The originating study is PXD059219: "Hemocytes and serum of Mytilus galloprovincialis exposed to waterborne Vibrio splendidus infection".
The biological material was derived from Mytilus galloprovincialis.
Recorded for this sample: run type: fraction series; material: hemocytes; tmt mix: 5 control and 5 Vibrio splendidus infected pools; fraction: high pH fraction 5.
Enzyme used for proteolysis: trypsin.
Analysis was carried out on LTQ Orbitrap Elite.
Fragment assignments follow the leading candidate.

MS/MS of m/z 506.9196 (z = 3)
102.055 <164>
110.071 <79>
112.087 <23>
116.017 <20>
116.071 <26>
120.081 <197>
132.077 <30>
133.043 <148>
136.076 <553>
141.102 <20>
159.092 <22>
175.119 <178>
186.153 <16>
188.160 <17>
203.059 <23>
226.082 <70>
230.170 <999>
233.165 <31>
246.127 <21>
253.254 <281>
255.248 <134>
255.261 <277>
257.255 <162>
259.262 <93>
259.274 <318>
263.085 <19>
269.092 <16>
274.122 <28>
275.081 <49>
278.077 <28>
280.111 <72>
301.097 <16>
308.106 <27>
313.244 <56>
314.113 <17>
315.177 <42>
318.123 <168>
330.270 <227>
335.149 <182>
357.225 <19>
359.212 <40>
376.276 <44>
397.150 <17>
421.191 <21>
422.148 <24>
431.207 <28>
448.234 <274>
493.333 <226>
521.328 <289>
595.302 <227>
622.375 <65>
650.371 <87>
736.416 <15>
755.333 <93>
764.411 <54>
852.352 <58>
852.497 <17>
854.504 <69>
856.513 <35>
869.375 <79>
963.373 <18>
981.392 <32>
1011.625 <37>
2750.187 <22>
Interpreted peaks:
230.17,intact tag
136.08,Y immonium
521.33,b2+
448.23,y3+
330.27,a1+
595.30,y4+
493.33,a2+
120.08,F immonium
335.15,y2+
175.12,y1+
318.12,y2-NH3+
102.06,E immonium
133.04,C(cam) immonium
755.33,y5+
650.37,b3+
869.38,y6+
280.11,internal C(cam)F-CO
622.38,a3+
852.35,y6-NH3+
764.41,b4+
275.08,internal NC(cam)
981.39,y7-NH3+
274.12,internal LC(cam)
431.21,y3-NH3+
308.11,internal C(cam)F
422.15,internal NC(cam)F
112.09,R-NH3 immonium
421.19,internal C(cam)FL
246.13,internal LC(cam)-CO
736.42,a4+
Candidate: K(tmt)YENC(cam)FLC(cam)R
How sure: 95%
Other contenders: n/a
Mods: a TMT 6/10/11-plex tag on K1, carbamidomethylation on C5 and carbamidomethylation on C8
Elemental formula: C63[13C]4H104N17[15N]O18S2
Calculated monoisotopic mass: 1517.7322 Da
Precursor mass error: +3.1 ppm
Cleavages seen: 7 of 8
Taxon: Mytilus galloprovincialis
Measured neutral mass: 1517.737 Da